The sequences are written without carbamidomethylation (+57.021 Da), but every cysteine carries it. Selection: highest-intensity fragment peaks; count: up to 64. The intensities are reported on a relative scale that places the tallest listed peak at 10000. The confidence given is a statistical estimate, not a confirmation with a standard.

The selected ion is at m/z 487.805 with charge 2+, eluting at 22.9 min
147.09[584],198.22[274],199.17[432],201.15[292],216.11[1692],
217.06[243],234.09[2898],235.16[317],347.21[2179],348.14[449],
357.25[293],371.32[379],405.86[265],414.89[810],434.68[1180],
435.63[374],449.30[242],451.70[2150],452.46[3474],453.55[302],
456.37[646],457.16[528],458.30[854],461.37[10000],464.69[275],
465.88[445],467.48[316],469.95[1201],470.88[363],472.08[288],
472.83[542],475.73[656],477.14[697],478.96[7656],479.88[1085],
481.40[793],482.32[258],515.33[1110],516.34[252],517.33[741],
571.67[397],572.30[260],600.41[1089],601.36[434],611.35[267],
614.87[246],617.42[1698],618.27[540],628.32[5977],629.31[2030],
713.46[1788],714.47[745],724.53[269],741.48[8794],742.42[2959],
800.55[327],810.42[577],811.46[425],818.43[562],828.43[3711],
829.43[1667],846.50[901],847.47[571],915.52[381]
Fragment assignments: 147.09 y1, 216.11 a2 or y2-H2O, 234.09 y2, 347.21 y3, 414.89 b8++, 458.30 b4, 478.96 precursor-H2O++, 515.33 b5, 516.34 b5 iso1, 517.33 y5, 600.41 a6, 611.35 b6-NH3, 628.32 b6, 629.31 b6 iso1, 713.46 y7-H2O or a7, 741.48 b7, 742.42 b7 iso1, 810.42 b8-H2O, 818.43 y8, 828.43 b8, 829.43 b8 iso1
Match: RSTIGILSK (prob. 0.90) or RSITGILSK (prob. 0.05)
Two adjacent residues could be the other way round.
Modifications: none
Elemental formula: C42H79N13O13
Theoretical neutral mass: 973.5920 Da
Intensity explained: 57%
Bonds covered: 6 of 8
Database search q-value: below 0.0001
Observed mass: 973.595 Da

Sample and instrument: The sample was sourced from Eubacterium limosum. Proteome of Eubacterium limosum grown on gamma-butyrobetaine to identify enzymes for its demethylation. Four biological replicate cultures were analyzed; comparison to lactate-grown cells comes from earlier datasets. Conditions of this sample: strain: ATCC 8486; genome: CP019962.1; material: cells; treatment: gamma-butyrobetaine as growth substrate; dose: 50 mM; medium: defined anaerobic low salt medium. Proteins were cut into peptides with trypsin. Run on Orbitrap Fusion. The fragment scans are low resolution (about ±0.5 m/z).